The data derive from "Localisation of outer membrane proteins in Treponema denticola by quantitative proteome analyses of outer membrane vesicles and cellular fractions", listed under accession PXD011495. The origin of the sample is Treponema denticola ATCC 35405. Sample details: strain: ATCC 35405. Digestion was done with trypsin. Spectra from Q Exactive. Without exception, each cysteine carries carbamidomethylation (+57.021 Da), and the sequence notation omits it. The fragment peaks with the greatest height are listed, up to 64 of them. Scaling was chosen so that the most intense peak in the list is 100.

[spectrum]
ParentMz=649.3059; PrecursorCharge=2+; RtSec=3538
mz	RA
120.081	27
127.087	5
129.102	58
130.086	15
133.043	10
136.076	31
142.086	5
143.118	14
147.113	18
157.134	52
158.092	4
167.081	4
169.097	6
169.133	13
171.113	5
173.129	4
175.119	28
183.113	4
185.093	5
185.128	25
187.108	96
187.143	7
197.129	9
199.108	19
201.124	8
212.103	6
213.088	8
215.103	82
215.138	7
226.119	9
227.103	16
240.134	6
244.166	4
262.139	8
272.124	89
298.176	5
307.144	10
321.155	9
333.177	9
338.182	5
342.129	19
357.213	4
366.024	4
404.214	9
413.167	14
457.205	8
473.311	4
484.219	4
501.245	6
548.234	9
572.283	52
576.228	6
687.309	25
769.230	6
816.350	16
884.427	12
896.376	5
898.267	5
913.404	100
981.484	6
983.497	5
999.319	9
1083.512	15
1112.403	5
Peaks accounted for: 175.119: y1 +R, 338.182: y2 +Y, 501.245: y3 +Y, 572.283: y4 +A, 687.309: y5 +D, 816.350: y6 +E, 913.404: y7 +P, 457.205: y7^2, 1083.512: y9 +GL, 215.103: b2 +DV, 272.124: b3 +G, 158.092: y1-NH3, 321.155: y2-NH3, 484.219: y3-NH3, 896.376: y7-NH3, 187.108: a2, 143.118: internal GL-CO, 171.113: internal GL, 199.108: internal PE-CO, 227.103: internal PE, 342.129: internal PED, 413.167: internal PEDA, 576.228: internal PEDAY, 136.076: imm(Y)
Interpretation: DVGLPEDAYYR (0.99)
Monoisotopic mass: 1296.5986 Da; Precursor error: -1.1 ppm; Matched intensity: 61%; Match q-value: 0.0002; From protein: Oligopeptide/dipeptide ABC transporter, ATP-binding protein (TDE_0987, Q73P13); Protein's organism: Treponema denticola